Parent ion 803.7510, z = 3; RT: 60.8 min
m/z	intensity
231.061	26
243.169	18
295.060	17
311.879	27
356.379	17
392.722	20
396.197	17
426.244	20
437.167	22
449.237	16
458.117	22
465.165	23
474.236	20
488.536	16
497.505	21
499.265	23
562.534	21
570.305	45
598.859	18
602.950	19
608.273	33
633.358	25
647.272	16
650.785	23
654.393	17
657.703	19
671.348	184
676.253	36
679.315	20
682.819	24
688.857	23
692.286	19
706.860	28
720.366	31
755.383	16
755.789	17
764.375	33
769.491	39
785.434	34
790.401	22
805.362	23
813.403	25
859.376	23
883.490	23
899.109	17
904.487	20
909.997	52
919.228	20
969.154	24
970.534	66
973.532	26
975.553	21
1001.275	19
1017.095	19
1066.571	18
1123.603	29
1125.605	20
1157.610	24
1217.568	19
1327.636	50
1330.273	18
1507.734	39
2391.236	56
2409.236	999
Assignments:
prec+ 2409.236
y6+ 671.348
y9+ 970.534
y5+ 570.305
b6-H2O+ 676.253
b12++ 720.366
y20++ 1123.603
b14++ 813.403
y8+ 883.490
b4+ 465.165
y4+ 499.265
a4+ 437.167
y7++ 392.722
y11++ 598.859
y10-NH3+ 1066.571
Assignment: YDDAQTIYKDLLSVLTAASH(cam)K, 0.35
Measured neutral mass: 2408.231 Da

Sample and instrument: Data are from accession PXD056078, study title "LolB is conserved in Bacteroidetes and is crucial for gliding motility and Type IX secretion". The analysed material came from Flavobacterium johnsoniae. Digestion of the proteins employed trypsin. Data were collected on timsTOF Pro.